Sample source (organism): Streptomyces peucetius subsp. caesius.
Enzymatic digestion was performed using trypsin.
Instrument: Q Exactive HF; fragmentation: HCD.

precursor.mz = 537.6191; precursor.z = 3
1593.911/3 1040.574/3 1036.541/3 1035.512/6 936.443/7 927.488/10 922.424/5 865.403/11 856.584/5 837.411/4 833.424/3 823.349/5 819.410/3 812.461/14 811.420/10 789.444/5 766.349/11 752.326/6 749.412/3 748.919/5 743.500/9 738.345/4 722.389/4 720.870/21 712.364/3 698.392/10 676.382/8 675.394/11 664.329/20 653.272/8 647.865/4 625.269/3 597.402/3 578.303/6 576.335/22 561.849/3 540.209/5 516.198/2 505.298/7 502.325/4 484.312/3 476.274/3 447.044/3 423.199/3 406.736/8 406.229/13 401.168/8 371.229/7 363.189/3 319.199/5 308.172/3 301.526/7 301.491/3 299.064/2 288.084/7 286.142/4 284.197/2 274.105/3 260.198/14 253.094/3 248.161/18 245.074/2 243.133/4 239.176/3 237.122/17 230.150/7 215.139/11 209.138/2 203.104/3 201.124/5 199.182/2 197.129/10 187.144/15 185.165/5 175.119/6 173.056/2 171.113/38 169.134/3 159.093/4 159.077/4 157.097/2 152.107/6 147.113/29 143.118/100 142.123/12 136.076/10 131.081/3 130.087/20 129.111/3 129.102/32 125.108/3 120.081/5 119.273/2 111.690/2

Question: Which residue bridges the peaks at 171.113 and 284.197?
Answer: Spacing 113.084 -> leucine or isoleucine (L/I), residue mass 113.084.

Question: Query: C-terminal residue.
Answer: K = lysine.

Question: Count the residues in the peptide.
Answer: The peptide has 16 residues.

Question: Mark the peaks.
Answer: 147.113 [y1+]; 248.161 [y2+]; 319.199 [y3+]; 406.229 [y4+]; 505.298 [y5+]; 576.335 [y6+]; 812.461 [y8+]; 406.736 [y8++]; 927.488 [y9+]; 1040.574 [y10+]; 578.303 [y11++]; 664.329 [y13++]; 720.870 [y14++]; 171.113 [b2+]; 284.197 [b3+]; 936.443 [b9+]; 1035.512 [b10+]; 129.102 [y1-H2O+]; 130.087 [y1-NH3+]; 230.150 [y2-H2O+]; 143.118 [a2+]; 131.081 [SA-CO internal]; 159.077 [SA internal]; 173.056 [GD internal]; 253.094 [DH internal]; 286.142 [LGD internal]; 288.084 [GDD internal]; 308.172 [HVA internal]; 401.168 [LGDD internal]; 423.199 [DHVA internal]

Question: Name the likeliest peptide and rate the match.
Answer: AVLGDDLDHVAVSATK
Est. probability: 0.99

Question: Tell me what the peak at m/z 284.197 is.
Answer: You are looking at b3+ at m/z 284.197, which corresponds to the first 3 residues (AVL), charge 1+.